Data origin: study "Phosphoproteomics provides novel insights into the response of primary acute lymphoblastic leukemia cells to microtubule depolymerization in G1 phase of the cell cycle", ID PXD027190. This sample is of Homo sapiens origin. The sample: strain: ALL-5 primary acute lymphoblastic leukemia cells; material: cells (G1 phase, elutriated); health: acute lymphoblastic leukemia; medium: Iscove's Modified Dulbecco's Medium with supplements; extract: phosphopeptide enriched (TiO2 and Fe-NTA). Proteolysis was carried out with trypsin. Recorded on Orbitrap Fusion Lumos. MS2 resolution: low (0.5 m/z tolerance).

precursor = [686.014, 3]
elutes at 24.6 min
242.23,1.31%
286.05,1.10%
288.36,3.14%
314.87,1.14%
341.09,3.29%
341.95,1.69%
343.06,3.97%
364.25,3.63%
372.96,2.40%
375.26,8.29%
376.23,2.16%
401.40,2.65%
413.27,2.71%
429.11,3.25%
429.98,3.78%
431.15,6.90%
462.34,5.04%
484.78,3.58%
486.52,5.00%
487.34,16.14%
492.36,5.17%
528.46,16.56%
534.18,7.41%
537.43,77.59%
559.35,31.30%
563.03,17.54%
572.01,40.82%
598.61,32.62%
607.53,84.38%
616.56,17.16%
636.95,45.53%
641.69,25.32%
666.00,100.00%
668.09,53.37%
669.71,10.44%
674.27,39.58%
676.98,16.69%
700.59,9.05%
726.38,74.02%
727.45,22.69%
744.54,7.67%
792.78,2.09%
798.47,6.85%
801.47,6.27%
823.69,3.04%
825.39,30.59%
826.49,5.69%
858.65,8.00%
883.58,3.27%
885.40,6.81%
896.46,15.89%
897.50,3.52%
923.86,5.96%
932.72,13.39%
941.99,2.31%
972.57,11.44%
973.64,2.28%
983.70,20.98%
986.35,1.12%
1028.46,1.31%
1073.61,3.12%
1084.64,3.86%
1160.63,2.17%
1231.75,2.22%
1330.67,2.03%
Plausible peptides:
1. (tmt)-SAVSIGGGNTSAVS(ph)PSSIR | confident, 99%
Calculated mass: 2055.0201 Da
Share of listed intensity explained: 63%
Backbone bonds with an ion: 13 of 18
Source protein: Zinc finger MYM-type protein 6 (ZMYM6, O95789)
Position in protein: 384-402
Interpreted peaks: 288.36 is y(2) | 375.26 is y(3) | 462.34 is y(4) | 559.35 is y(5) | 726.38 is y(6) | 825.39 is y(7) | 413.27 is y(7)^2 | 896.46 is y(8) | 492.36 is y(9)^2 | 1084.64 is y(10) | 487.34 is b(3) | 744.54 is b(6) | 801.47 is b(7) | 858.65 is b(8) | 972.57 is b(9) | 1073.61 is b(10) | 537.43 is b(10)^2 | 1160.63 is b(11) | 1231.75 is b(12) | 616.56 is b(12)^2 | 1330.67 is b(13) | 666.00 is b(13)^2 | 798.47 is y(8)-H3PO4 | 528.46 is b(10)-H2O^2 | 572.01 is b(11)-H2O^2 | 607.53 is b(12)-H2O^2 | 700.59 is b(14)-H3PO4^2 | 932.72 is b(18)-H2O^2 | 376.23 is y(3) isotope | 826.49 is y(7) isotope | 897.50 is y(8) isotope | 973.64 is b(9) isotope